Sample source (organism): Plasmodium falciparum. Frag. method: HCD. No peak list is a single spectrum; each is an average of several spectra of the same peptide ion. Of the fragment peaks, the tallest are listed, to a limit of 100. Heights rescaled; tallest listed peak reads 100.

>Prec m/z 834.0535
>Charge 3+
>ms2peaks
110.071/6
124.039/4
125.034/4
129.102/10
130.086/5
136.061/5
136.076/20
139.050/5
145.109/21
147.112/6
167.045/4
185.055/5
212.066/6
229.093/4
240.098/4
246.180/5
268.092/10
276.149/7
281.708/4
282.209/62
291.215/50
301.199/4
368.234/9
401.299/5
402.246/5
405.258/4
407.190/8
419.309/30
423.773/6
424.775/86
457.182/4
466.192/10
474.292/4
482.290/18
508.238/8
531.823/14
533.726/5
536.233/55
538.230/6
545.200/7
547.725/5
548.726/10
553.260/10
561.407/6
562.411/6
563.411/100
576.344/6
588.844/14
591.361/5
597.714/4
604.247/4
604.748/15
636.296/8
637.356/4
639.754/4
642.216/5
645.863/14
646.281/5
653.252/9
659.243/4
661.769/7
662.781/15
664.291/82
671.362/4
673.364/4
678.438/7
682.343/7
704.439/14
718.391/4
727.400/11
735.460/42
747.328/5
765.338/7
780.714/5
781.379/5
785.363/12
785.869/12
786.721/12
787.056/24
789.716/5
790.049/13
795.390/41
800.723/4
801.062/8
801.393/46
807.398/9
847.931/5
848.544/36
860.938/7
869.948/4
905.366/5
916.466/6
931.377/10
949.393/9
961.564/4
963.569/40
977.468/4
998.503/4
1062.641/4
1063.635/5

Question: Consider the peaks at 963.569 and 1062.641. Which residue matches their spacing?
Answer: The gap amounts to 99.072; the matching residue is valine (V) at residue mass 99.068.

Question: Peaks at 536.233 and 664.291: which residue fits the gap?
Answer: The spacing comes out at 128.058. That corresponds to glutamine (Q), residue mass 128.059.

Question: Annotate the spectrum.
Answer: y1 +K[iTRAQ4plex] 291.22, y2 +K[iTRAQ4plex] 563.41, y2^2+ 282.21, y3 +D 678.44, y4 +G 735.46, y4^2+ 368.23, y5 +L 848.54, y5^2+ 424.78, y6 +D 963.57, y6^2+ 482.29, y7 +V 1062.64, y7^2+ 531.82, y8^2+ +N 588.84, y9^2+ +N 645.86, y10^2+ +Y 727.40, b1 +[iTRAQ4plex]-M 276.15, b2 +M 407.19, b3 +E 536.23, b4 +Q 664.29, b5 +T 765.34, y9-17^2+ 637.36, y10-18^2+ 718.39, y13-98^2+ 869.95, y15-98^2+ 998.50, b4-18 646.28, b5-18 747.33, b7-98 949.39, a3 508.24, a4 636.30, p-98^3+ 801.39, int. NN 229.09, imm(Y) 136.08, cleaved tag 145.11, y7 isotope 1063.64

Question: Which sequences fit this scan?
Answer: [iTRAQ4plex]-MMEQTS[Phospho]DYNNVDLGDK[iTRAQ4plex]K[iTRAQ4plex]
Probability correct: 0.95

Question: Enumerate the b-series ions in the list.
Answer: b1, b2, b3, b4 and b5.

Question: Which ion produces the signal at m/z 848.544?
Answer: Peak m/z 848.544 -> y5: the last 5 residues (LGDKK), charge 1+.

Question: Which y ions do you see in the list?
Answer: y1, y2, y3, y4, y5, y6, y7, y8, y9 and y10.